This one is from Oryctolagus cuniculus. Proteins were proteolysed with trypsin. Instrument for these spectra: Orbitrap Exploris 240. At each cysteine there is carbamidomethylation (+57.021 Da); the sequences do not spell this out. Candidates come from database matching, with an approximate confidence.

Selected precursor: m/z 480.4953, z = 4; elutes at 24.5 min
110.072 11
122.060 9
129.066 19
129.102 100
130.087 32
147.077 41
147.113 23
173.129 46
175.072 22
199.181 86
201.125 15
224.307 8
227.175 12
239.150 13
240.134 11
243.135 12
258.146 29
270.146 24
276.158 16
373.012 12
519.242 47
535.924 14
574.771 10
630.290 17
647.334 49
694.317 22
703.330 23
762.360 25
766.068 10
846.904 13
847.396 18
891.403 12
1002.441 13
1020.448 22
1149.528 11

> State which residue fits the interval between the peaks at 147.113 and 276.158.
Observed difference: 129.045. Matching residue: glutamate (E). Residue mass: 129.043.

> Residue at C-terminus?
K, that is, lysine.

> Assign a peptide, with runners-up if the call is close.
IISSIEQKEEN[Deamidated]KGGEEK
How sure: very strong

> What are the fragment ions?
y1-H2O+ 129.102; y1-NH3+ 130.087; int(SS-CO) 147.077; y1+ 147.113; int(IS-CO) 173.129; int(SS) 175.072; a2+ 199.181; int(IS) 201.125; b2+ 227.175; int(IE) 243.135; y2-H2O+ 258.146; y2+ 276.158; y5+ 519.242; y14+++ 535.924; y10++ 574.771; y11-NH3++ 630.290; y6+ 647.334; y12-H2O++ 694.317; y12++ 703.330; y7+ 762.360; y15++ 846.904; y8+ 891.403; y9-H2O+ 1002.441; y9+ 1020.448

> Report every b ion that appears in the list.
b2.

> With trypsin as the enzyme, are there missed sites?
No cut occurred after K8 and K12, so the count is 2.

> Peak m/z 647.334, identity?
The signal at m/z 647.334 corresponds to y6+, namely the last 6 residues (KGGEEK), charge 1+.

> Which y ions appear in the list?
y1, y2, y5, y6, y7, y8, y9, y10, y12, y14 and y15.